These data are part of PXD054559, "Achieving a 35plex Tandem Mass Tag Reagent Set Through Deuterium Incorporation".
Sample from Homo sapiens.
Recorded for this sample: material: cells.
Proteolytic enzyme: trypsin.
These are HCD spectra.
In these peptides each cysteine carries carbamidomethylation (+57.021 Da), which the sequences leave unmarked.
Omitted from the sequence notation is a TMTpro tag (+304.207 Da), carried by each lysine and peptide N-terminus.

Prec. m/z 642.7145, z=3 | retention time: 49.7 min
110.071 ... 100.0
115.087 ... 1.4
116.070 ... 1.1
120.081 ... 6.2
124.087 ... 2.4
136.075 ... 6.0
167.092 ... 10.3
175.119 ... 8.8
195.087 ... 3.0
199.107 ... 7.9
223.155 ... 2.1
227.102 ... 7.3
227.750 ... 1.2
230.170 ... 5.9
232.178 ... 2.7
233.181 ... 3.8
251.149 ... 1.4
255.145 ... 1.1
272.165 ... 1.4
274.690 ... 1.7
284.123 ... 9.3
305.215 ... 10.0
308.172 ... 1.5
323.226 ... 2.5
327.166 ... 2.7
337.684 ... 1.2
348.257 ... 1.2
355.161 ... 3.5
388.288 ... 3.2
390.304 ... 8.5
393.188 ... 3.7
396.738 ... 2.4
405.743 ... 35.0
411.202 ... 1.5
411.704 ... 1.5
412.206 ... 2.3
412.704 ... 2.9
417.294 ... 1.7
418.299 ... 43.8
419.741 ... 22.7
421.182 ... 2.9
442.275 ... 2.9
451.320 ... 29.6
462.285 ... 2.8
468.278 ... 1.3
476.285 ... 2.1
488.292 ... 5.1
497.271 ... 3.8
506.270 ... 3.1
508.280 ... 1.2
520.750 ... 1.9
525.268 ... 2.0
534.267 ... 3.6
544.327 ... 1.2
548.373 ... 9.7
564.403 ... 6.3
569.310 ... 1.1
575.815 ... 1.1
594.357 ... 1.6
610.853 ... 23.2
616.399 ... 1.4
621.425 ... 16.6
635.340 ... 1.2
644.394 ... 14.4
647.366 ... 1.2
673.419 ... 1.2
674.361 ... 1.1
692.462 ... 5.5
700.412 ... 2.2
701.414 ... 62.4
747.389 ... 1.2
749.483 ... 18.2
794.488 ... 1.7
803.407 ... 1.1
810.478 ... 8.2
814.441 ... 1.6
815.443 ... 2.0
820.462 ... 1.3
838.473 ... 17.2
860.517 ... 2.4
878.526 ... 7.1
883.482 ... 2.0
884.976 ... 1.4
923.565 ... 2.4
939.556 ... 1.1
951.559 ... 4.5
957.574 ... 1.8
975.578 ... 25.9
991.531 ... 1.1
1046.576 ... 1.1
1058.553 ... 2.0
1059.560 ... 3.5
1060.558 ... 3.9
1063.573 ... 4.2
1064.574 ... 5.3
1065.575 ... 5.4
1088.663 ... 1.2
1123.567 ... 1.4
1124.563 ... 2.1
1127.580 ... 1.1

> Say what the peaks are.
| m/z | ion |
|---|---|
| 451.320 | y1 +K |
| 564.403 | y2 +L |
| 621.425 | y3 +G |
| 692.462 | y4 +A |
| 749.483 | y5 +G |
| 878.526 | y6 +E |
| 975.578 | y7 +P |
| 488.292 | y7++ |
| 1088.663 | y8 +L |
| 418.299 | b1 +L |
| 644.394 | b3 +PE |
| 701.414 | b4 +G |
| 838.473 | b5 +H |
| 419.741 | b5++ |
| 951.559 | b6 +L |
| 476.285 | b6++ |
| 860.517 | y6-H2O |
| 957.574 | y7-H2O |
| 820.462 | b5-H2O |
| 390.304 | a1 |
| 616.399 | a3 |
| 673.419 | a4 |
| 810.478 | a5 |
| 923.565 | a6 |
| 167.092 | internal-GH-CO |
| 195.087 | internal-GH |
| 199.107 | internal-PE-CO |
| 223.155 | internal-HL-CO |
| 227.102 | internal-PE |
| 251.149 | internal-HL |
| 284.123 | internal-PEG |
| 308.172 | internal-GHL |
| 355.161 | internal-PEGA |
| 421.182 | internal-PEGH |
| 525.268 | internal-PEGAGL |
| 534.267 | internal-PEGHL |
| 110.071 | imm(H) |
| 305.215 | whole tag |

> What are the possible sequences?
{"LPEGHLPEGAGLK": "near certain, 99%"}